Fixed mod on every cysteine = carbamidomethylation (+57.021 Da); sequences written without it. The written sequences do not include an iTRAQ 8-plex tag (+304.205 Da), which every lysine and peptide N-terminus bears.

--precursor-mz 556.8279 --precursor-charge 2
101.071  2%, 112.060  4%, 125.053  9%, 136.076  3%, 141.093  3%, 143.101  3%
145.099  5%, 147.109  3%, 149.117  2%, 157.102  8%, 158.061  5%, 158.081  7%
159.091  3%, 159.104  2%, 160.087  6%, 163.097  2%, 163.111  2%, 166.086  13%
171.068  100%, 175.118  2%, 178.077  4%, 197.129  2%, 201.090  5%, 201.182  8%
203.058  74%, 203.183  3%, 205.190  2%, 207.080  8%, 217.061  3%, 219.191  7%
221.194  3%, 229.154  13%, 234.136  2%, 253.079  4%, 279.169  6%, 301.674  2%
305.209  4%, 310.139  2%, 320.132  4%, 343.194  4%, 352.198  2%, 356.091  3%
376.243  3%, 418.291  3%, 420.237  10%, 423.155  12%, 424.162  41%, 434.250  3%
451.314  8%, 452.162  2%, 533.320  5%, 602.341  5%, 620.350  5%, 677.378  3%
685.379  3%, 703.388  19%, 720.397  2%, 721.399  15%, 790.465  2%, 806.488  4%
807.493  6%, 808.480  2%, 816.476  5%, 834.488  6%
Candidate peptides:
1) DLSTILF 50%
2) DLSTLLF 50%
Neutral mass: 1111.641 Da
Fragment matches (best match):
166.086  y1
279.169  y2
305.209  intact tag
420.237  b1
533.320  b2
602.341  b3-H2O
620.350  b3
703.388  b4-H2O
721.399  b4
806.488  a5
816.476  b5-H2O
834.488  b5

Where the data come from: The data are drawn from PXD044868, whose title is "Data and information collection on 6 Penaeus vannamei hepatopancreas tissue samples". Sample species: Penaeus vannamei. The sample: material: hepatopancreas; treatment: white spot syndrome virus infection; time: 12 h post infection. Protease used: trypsin. Source instrument: Q Exactive HF.